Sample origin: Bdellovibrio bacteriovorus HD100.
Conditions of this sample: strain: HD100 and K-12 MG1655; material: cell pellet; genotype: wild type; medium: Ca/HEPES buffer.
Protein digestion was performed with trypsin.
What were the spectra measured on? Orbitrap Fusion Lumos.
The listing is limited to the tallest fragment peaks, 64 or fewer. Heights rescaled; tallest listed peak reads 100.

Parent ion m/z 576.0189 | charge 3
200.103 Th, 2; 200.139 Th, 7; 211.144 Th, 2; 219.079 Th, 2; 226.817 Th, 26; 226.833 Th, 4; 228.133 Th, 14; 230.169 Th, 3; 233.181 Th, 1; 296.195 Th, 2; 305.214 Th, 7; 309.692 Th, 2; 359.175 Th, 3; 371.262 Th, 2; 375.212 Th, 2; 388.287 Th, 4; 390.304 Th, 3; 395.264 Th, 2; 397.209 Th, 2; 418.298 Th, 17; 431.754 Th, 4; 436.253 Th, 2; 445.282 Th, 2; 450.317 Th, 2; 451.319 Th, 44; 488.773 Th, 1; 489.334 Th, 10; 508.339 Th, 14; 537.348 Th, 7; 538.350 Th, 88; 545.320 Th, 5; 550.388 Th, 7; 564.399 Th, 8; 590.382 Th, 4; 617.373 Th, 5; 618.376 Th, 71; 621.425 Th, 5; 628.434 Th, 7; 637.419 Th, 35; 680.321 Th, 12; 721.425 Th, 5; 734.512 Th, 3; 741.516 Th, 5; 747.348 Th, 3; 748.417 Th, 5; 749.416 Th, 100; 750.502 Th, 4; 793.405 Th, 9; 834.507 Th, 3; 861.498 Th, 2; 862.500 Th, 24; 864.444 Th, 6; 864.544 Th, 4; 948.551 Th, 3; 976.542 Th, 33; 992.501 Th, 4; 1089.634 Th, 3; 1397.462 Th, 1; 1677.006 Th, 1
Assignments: IN-CO internal 200.139 | IN internal 228.133 | whole tag 305.214 | MIN internal 359.175 | a1 390.304 | b1 418.298 | y1 451.319 | b2 489.334 | y2 538.350 | a3 590.382 | b3 618.376 | y3 637.419 | a4 721.425 | b4 749.416 | y4 750.502 | a5 834.507 | b5 862.500 | y5 864.544 | a6 948.551 | b6 976.542 | b7 1089.634
Suggested sequence: (tmtpro)-LAEMINLVSK(tmtpro)
Probability correct: 99%
PTMs: a TMTpro tag on the N-terminus and a TMTpro tag on K10
Molecular formula: C65[13C]14H138N14[15N]4O21S
Precursor mass error: -0.4 ppm
Matched intensity: 73%
Bond coverage: 9 of 9
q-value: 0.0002
Species: Bdellovibrio bacteriovorus